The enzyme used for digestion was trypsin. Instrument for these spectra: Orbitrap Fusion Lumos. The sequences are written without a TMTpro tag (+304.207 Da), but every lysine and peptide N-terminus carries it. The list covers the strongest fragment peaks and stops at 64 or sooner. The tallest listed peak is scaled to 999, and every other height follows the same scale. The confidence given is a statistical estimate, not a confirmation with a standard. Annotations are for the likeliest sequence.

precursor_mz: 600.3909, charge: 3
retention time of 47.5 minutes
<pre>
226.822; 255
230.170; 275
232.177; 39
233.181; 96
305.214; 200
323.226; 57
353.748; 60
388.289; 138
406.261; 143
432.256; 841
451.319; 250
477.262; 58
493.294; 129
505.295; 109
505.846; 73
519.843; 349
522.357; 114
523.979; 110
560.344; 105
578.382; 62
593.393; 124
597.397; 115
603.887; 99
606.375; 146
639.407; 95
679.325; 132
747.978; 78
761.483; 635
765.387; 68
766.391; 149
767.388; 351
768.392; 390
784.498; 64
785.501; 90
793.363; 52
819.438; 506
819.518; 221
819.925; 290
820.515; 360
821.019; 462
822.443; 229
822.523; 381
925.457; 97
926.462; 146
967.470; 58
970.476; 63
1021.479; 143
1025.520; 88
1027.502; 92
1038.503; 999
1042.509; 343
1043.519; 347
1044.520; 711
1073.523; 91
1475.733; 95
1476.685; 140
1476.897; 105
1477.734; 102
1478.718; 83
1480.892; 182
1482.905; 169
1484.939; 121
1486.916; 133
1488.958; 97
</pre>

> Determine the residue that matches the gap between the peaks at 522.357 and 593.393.
The peaks are 71.036 apart, matching alanine (A) with residue mass 71.037.

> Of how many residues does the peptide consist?
Number of residues: 9.

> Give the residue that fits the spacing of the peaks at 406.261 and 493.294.
Gap of 87.033 observed, consistent with residue mass 87.032 for serine (S).

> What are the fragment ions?
305.214 cleaved tag
406.261 b_1
451.319 y_1
493.294 b_2
519.843 b_4++
522.357 y_2
578.382 a_3
593.393 y_3
597.397 y_6++
603.887 b_6++
606.375 b_3
639.407 b_7++
761.483 y_5

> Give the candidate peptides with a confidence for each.
TSIKPAAAK [high]

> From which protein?
Molybdopterin oxidoreductase, iron-sulfur binding subunit (hmoA, Q6MML9), residues 594 to 602.